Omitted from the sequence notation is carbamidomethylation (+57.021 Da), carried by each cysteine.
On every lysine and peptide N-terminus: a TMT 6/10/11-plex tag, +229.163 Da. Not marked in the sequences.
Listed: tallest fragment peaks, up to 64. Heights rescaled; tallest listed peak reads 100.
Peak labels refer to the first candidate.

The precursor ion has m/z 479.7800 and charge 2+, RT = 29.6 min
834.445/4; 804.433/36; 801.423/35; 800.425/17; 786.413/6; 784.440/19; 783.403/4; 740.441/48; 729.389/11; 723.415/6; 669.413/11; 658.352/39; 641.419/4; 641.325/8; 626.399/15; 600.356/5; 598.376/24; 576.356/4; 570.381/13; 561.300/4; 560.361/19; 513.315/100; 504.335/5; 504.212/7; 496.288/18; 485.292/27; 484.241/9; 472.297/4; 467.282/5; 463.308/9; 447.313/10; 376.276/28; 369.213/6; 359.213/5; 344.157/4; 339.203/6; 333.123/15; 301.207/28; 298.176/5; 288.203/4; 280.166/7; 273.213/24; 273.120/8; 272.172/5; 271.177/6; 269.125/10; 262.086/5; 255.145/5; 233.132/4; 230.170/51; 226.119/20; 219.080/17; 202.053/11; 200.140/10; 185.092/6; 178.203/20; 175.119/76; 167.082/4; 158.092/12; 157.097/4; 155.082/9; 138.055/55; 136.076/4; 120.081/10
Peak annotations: 175.12 (y1), 561.30 (y5), 658.35 (y6), 301.21 (b1), 485.29 (b3), 598.38 (b4), 669.41 (b5), 784.44 (b6), 158.09 (y1-NH3), 273.12 (y2-NH3), 344.16 (y3-NH3), 641.33 (y6-NH3), 467.28 (b3-H2O), 273.21 (a1), 570.38 (a4), 641.42 (a5), 280.17 (internal PSL-H2O), 298.18 (internal PSL), 369.21 (internal PSLA), 484.24 (internal PSLAD), 230.17 (cleaved tag)
Top candidate: APSLADR, 99%
Formula: C38[13C]4H72N11[15N]O13; Calculated monoisotopic mass: 957.5446 Da; Precursor error: +0.8 ppm; Intensity explained: 38%; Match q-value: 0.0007; Protein: Transcriptional repressor p66-beta (Gatad2b, Q8VHR5); Order not shown by the fragments: none

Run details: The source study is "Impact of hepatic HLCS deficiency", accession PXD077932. Sample origin: Mus musculus. Sample details: run type: fraction series; material: liver; genotype: Hlcs floxed; time: 24 h fasted; tmt mix: eGFP-injected control and iCre-injected Hlcs liver knockout; fraction: 19. Digested with trypsin. Tandem mass spectra were obtained on Orbitrap Fusion Lumos by means of HCD fragmentation.